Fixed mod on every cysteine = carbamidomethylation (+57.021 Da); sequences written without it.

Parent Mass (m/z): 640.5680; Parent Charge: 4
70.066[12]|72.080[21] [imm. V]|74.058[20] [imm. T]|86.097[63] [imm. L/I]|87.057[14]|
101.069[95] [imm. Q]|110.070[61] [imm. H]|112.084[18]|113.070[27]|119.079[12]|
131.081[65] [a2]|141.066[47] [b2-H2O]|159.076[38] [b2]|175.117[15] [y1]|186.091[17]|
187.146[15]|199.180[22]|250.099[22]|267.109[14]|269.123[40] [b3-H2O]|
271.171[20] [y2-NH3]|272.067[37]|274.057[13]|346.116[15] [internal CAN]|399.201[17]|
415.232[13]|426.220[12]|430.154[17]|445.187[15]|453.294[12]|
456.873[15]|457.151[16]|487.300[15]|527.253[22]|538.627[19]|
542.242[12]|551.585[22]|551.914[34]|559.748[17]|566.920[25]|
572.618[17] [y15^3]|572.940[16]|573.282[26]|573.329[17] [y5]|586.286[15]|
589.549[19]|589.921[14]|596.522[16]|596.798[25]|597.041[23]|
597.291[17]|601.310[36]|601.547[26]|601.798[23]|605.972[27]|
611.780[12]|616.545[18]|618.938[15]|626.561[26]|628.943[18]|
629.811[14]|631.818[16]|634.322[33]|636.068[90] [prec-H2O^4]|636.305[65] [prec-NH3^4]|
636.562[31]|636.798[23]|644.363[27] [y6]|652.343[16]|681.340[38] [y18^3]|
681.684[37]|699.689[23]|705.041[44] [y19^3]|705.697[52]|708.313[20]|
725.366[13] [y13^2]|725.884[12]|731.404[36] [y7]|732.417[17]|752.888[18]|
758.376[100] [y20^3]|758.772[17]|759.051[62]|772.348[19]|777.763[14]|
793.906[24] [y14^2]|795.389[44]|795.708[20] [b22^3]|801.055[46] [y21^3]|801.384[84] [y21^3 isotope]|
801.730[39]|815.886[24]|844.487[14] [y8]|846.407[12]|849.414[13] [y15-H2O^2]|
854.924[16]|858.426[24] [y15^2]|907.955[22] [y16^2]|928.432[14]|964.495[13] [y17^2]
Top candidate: GTQCANIVEHFGYTHLSAGDLLR (0.99)
Molecular formula: C111H171N33O35S; Error: +3.6 ppm; Source protein: UMP-CMP kinase (L484_023892, W9RFW9); Position in protein: 35-57; Order not shown by the fragments: G1-T2, F11-H15, G19-L22

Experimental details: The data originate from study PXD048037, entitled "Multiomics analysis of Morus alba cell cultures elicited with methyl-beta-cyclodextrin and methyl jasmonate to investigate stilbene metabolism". The sample derives from Morus alba. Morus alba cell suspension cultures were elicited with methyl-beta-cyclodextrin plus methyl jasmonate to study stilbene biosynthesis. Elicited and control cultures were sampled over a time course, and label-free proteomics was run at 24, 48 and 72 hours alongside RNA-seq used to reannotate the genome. Sample details: material: suspension culture cells; extract: total protein, phenol extraction, tryptic digest. The protease used was trypsin. The instrument in this experiment was 6550 iFunnel Q-TOF LC/MS; ions were fragmented by CID.